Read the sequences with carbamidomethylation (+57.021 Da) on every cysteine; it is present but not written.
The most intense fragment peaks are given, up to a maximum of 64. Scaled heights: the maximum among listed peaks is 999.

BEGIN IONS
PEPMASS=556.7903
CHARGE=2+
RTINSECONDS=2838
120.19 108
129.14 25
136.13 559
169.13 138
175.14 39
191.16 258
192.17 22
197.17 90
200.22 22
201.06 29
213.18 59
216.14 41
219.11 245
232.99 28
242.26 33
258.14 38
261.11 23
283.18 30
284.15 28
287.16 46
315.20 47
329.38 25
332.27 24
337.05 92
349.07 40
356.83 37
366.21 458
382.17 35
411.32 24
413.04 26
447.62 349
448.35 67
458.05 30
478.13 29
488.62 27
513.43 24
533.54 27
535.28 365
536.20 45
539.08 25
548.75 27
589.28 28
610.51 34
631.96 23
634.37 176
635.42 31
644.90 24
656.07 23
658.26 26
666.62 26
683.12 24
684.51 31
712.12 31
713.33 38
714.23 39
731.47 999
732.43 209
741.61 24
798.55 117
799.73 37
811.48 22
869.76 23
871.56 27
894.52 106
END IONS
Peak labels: 175.14 y1 +R, 448.35 y4 +VSS, 535.28 y5 +S, 634.37 y6 +V, 731.47 y7 +P, 366.21 y7 2+, 894.52 y8 +Y, 447.62 y8 2+, 219.11 b2 +AF, 382.17 b3 +Y, 332.27 y3-NH3, 713.33 y7-H2O, 201.06 b2-H2O, 191.16 a2, 120.19 F immonium, 136.13 Y immonium, 536.20 y5 iso1, 635.42 y6 iso1, 732.43 y7 iso1
First choice: AFYPVSVSSR
Estimated confidence: 99%
Other contenders: n/a
Mods: none | Elemental formula: C51H77N13O15 | Calculated monoisotopic mass: 1111.5662 Da | Error: -0.1 ppm

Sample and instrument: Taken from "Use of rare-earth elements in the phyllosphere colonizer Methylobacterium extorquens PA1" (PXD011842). Sample from Methylorubrum extorquens PA1. Peptides were produced with trypsin as the protease. Fragmentation was carried out by HCD, with Orbitrap Fusion as the instrument. Fragment masses are of low resolution, good to about 0.5 m/z.